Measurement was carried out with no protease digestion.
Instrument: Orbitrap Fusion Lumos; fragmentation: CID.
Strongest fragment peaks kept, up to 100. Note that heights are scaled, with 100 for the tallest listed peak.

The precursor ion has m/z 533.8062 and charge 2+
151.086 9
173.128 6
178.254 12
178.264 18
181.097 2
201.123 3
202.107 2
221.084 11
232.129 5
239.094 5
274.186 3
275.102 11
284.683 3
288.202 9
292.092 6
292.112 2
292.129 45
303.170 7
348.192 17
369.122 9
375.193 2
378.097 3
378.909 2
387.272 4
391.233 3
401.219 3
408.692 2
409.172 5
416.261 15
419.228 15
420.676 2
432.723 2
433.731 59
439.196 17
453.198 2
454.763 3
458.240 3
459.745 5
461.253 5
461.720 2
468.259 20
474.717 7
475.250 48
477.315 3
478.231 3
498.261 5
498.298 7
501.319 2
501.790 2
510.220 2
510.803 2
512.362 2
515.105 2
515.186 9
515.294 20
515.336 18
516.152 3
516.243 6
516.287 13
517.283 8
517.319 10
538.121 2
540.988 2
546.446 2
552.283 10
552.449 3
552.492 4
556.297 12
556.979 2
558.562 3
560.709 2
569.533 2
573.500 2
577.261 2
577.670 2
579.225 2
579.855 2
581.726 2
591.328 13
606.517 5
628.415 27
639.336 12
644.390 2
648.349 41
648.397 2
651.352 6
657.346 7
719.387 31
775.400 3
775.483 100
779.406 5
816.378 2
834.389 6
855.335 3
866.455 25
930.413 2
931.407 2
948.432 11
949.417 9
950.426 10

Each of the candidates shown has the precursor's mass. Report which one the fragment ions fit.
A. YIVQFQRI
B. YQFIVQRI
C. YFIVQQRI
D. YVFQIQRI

B.

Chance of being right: 99%
Peak identities: 775.483: y6 | 292.129: b2 | 628.415: y5 | 468.259: b7(2+) | 515.336: y4 | 439.196: b3 | 416.261: y3 | 275.102: b2-NH3 | 552.283: b4 | 288.202: y2 | 498.298: y4-NH3 | 651.352: b5 | 459.745: b7-NH3(2+) | 779.406: b6
Looks chimeric with: SLFAGGM[Oxidation]LRV (2+, m/z 533.79): 201.123: b2 | 274.186: y2 | 348.192: b3 | 387.272: y3 | 419.228: b4 | 591.328: y5 | 648.349: y6 | 719.387: y7 | 866.455: y8